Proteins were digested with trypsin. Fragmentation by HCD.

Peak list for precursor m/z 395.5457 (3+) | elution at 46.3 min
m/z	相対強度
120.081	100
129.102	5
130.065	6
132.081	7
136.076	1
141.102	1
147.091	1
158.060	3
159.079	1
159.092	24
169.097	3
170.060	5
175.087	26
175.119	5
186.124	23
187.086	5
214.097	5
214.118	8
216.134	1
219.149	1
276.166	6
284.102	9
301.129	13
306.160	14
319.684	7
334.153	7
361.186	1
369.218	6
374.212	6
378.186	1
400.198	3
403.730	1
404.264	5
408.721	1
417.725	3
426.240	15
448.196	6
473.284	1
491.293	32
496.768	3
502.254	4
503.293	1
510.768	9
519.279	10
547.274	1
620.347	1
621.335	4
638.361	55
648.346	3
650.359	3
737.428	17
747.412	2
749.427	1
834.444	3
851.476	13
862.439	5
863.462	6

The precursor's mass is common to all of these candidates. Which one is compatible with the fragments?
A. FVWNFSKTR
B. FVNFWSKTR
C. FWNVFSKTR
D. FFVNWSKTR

Chosen: C (FWNVFSKTR). Tally of matched b and y ions: 8 for A, 6 for B, 13 for C and 5 for D.

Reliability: 99%
Marked peaks:
imm F	120.081
y5	638.361
y4	491.293
imm W	159.092
internal-NV-CO	186.124
y6	737.428
y7^2	426.240
a2	306.160
internal-WN	301.129
y7	851.476
y8^2	519.279
y8-NH3^2	510.768
internal-NV	214.118
b2	334.153
y5^2	319.684
y2	276.166
y6^2	369.218
b3	448.196
y1	175.119
y3	404.264
y5-NH3	621.335
y7-NH3^2	417.725
internal-WNV	400.198
y7-NH3	834.444
y5-H2O	620.347
y4-H2O	473.284
internal-SK	216.134
internal-NVF	361.186